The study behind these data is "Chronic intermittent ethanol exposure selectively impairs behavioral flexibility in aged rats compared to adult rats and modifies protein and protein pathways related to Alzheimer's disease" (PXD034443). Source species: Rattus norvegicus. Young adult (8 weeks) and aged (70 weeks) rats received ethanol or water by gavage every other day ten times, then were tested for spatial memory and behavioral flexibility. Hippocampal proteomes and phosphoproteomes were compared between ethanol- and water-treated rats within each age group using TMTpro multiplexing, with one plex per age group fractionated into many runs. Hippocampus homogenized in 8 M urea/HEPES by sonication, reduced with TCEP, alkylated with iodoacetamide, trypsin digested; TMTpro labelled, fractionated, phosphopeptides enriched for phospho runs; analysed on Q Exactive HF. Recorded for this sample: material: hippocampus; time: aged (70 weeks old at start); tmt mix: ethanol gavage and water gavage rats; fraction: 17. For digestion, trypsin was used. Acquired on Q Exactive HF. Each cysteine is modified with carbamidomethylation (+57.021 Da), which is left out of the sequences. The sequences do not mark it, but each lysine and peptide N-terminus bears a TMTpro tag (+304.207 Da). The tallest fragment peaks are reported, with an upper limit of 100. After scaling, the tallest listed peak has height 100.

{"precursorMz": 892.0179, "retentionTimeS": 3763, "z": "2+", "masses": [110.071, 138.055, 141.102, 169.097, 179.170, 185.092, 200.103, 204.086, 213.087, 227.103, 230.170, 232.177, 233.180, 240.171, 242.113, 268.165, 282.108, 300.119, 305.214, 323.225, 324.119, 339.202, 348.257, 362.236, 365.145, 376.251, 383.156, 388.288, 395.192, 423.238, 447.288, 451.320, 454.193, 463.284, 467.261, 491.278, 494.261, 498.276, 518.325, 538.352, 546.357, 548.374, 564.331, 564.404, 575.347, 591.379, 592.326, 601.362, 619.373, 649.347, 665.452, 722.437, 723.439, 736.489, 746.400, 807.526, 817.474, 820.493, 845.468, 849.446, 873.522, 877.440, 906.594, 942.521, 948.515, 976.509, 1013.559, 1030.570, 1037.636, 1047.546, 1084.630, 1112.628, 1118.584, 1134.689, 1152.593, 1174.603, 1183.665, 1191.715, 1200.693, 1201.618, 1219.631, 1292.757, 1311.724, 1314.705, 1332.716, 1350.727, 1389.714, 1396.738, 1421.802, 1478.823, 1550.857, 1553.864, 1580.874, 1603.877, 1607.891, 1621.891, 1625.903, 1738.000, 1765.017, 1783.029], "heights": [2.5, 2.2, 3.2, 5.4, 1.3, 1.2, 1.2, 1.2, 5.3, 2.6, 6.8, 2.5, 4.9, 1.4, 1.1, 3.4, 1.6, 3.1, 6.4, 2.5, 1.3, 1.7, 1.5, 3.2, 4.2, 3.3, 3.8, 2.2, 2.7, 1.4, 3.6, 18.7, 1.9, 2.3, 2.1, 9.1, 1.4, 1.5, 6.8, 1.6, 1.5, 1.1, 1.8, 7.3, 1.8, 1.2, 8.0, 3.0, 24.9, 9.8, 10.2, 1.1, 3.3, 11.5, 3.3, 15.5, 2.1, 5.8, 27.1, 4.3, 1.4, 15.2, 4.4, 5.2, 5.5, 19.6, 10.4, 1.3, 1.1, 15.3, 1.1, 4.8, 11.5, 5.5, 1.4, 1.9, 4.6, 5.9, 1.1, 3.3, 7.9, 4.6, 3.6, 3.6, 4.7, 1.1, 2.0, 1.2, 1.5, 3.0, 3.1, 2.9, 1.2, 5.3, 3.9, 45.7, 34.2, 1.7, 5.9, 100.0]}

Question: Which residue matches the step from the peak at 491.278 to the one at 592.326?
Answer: Difference 101.048, in line with threonine (T) (residue mass 101.048).

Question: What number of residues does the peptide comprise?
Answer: Length: 12 residues.

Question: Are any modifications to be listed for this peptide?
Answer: No modification to report.

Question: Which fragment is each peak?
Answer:
| m/z | ion |
|---|---|
| 451.320 | y1 |
| 564.404 | y2 |
| 665.452 | y3 |
| 736.489 | y4 |
| 807.526 | y5 |
| 906.594 | y6 |
| 1037.636 | y7 |
| 1134.689 | y8 |
| 1191.715 | y9 |
| 1292.757 | y10 |
| 1421.802 | y11 |
| 362.236 | b1 |
| 491.278 | b2 |
| 592.326 | b3 |
| 649.347 | b4 |
| 746.400 | b5 |
| 877.440 | b6 |
| 976.509 | b7 |
| 1047.546 | b8 |
| 1118.584 | b9 |
| 1219.631 | b10 |
| 1332.716 | b11 |
| 1201.618 | b10-18 |
| 1314.705 | b11-18 |
| 463.284 | a2 |
| 564.331 | a3 |
| 849.446 | a6 |
| 948.515 | a7 |
| 1783.029 | parent |
| 305.214 | intact tag |

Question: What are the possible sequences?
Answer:
1. GETGPMVAATLK, 0.99

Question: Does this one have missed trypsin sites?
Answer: The peptide contains none.